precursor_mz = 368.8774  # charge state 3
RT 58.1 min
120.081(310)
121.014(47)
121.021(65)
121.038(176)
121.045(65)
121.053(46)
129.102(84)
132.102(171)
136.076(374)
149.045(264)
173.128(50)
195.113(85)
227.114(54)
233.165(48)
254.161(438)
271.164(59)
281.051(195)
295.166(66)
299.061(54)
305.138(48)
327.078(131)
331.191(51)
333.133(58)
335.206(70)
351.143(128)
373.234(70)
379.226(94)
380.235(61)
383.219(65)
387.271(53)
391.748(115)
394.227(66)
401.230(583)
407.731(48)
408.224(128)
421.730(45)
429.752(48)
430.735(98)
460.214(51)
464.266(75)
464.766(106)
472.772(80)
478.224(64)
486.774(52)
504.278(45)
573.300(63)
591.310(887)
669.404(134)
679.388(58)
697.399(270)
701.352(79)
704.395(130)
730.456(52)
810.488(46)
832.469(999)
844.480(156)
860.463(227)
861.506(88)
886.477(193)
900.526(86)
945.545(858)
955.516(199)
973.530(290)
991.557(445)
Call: RPFLSRESL
Assignment confidence: high, 99%
Runners-up: none in contention
Molecular formula: C49H81N15O14
Calculated monoisotopic mass: 1103.6087 Da
Precursor error: +1.5 ppm
Explained intensity: 33%
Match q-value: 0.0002
Annotation: y_5 591.310, b_3 401.230, b_2 254.161, Imm-F 120.081, b_8 973.530, b_8-H2O 955.516, y_1 132.102, y_6 704.395, b_6^2+ 379.226, a_3 373.234, b_3-H2O 383.219, y_5-H2O 573.300, int. SRES 460.214, y_4 504.278

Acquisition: Source species: Homo sapiens. Recorded for this sample: material: primary tumor tissue (colon); clinical group: colorectal adenocarcinoma; extract: HLA class I peptides (W6/32 immunoprecipitation). Measurement was carried out with no protease digestion. MS instrument: Orbitrap Ascend.